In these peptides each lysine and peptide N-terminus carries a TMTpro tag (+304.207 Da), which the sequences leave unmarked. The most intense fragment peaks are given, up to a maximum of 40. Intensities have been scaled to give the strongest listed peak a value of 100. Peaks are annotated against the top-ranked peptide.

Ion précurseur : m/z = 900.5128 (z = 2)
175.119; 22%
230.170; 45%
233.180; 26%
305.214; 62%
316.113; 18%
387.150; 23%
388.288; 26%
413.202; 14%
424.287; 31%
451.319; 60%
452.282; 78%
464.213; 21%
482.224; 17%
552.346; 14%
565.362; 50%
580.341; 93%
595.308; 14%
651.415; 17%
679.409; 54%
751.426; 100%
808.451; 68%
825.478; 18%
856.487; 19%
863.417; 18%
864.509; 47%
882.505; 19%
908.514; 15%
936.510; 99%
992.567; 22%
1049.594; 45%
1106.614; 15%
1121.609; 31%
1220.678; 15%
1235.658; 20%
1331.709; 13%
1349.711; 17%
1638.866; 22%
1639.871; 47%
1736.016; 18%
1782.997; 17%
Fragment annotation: 305.21 -> tag ion, 424.29 -> a1, 451.32 -> y1, 452.28 -> b1, 552.35 -> a2, 565.36 -> y2, 580.34 -> b2, 651.42 -> a3, 679.41 -> b3, 751.43 -> y4, 808.45 -> b4, 864.51 -> y5, 908.51 -> a5, 936.51 -> b5, 992.57 -> y6, 1049.59 -> b6, 1106.61 -> b7, 1121.61 -> y7, 1220.68 -> y8, 1235.66 -> b8, 1349.71 -> b9
Best match: FQVEQIGENK [0.99]
Modified residues: only the fixed ones
Monoisotopic mass: 1799.0074 Da
Precursor mass error: +2.0 ppm
Intensity explained: 70%
Bonds covered: 9 of 9
From protein: Microtubule-actin cross-linking factor 1, isoforms 6/7 (Macf1, Q69ZZ9)
Organism: Mus musculus
Observed mass: 1799.011 Da
Residues the ladder does not order: none

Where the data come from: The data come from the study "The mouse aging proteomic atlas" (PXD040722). The sample was taken from Mus musculus. Sample conditions: strain: C57BL/6J; genotype: wild type; mixed in run: ages 6, 15, 24 and 30 months. Protease: trypsin. Measurements were performed with Orbitrap Fusion Lumos as the instrument.